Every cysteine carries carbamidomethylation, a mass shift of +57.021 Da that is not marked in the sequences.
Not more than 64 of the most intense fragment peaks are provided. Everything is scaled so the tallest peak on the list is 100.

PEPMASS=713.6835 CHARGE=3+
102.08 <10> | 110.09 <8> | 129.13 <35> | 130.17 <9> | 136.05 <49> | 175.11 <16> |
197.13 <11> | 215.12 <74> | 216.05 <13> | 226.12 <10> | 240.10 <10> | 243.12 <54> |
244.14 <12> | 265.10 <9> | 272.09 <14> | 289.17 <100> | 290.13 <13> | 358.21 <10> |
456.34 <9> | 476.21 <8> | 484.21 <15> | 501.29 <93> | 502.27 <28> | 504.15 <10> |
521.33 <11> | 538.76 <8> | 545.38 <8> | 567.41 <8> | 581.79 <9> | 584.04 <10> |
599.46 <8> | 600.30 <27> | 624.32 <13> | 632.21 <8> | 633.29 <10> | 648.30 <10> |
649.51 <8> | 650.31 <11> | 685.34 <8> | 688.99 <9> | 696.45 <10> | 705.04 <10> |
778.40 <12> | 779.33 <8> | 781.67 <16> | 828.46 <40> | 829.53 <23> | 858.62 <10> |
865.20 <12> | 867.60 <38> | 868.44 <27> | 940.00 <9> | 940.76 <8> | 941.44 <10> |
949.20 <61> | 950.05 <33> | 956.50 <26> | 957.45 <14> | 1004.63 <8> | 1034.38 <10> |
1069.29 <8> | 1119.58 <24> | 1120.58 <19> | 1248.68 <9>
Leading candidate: LEYGDNAEKYKDLVPDNR
Probability: 99%
Chemical formula: C93H143N25O33
Calculated mass: 2138.0280 Da
Cleavages seen: 13 of 17
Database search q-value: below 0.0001
Protein match: RNA transcription, translation and transport factor protein (RTRAF, Q9CQE8)
Organism: Mus musculus
What each peak is:
102.08 <10> ? | 110.09 <8> ? | 129.13 <35> ? | 130.17 <9> ? | 136.05 <49> imm(Y) | 175.11 <16> y1 |
197.13 <11> ? | 215.12 <74> a2 | 216.05 <13> ? | 226.12 <10> ? | 240.10 <10> ? | 243.12 <54> b2 |
244.14 <12> ? | 265.10 <9> ? | 272.09 <14> y2-NH3 | 289.17 <100> y2 | 290.13 <13> ? | 358.21 <10> ? |
456.34 <9> ? | 476.21 <8> b12(3+) | 484.21 <15> y4-NH3 | 501.29 <93> y4 | 502.27 <28> y4 13C | 504.15 <10> ? |
521.33 <11> y13(3+) | 538.76 <8> ? | 545.38 <8> ? | 567.41 <8> ? | 581.79 <9> ? | 584.04 <10> ? |
599.46 <8> ? | 600.30 <27> y5 | 624.32 <13> y10(2+) | 632.21 <8> ? | 633.29 <10> y16(3+) | 648.30 <10> ? |
649.51 <8> ? | 650.31 <11> ? | 685.34 <8> ? | 688.99 <9> y11(2+) | 696.45 <10> ? | 705.04 <10> b12-H2O(2+) |
778.40 <12> ? | 779.33 <8> ? | 781.67 <16> y13(2+) | 828.46 <40> y7 | 829.53 <23> y7 13C | 858.62 <10> y15-H2O(2+) |
865.20 <12> ? | 867.60 <38> y15(2+) | 868.44 <27> ? | 940.00 <9> y16-H2O(2+) | 940.76 <8> ? | 941.44 <10> ? |
949.20 <61> y16(2+) | 950.05 <33> ? | 956.50 <26> y8 | 957.45 <14> y8 13C | 1004.63 <8> y17-H2O(2+) | 1034.38 <10> ? |
1069.29 <8> ? | 1119.58 <24> y9 | 1120.58 <19> y9 13C | 1248.68 <9> ?

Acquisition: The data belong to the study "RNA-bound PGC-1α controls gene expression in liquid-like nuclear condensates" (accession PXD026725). The sample analysed here came from Mus musculus. Digestion enzyme: trypsin. Fragments were measured at unit resolution, so match them within 0.5 m/z.